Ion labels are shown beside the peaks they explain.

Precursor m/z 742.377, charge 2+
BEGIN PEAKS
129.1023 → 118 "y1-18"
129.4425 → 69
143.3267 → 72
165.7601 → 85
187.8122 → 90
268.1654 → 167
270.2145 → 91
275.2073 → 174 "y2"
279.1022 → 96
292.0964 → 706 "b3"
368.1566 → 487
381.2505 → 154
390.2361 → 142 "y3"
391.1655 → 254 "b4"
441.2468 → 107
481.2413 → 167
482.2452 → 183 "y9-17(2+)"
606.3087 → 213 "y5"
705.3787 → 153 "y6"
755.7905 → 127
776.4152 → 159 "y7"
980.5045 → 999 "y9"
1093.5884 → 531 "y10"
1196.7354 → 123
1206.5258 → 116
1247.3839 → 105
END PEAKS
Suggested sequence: SGM[+15.9949]VLGFAVTDDKK
Conf.: high
Close rivals: none found
PTMs: oxidation on M3; Calculated monoisotopic mass: 1482.7388 Da; Share of listed intensity explained: 64%; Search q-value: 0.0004; Protein: PKD domain containing protein (Fjoh_1410, A5FK25); Residues: 281-294; Peptide ends: one end was not made by the enzyme

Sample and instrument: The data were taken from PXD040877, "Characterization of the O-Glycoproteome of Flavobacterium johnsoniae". Species of origin: Flavobacterium johnsoniae UW101. Peptides were produced with trypsin as the protease. For these measurements the instrument was Orbitrap Fusion Lumos.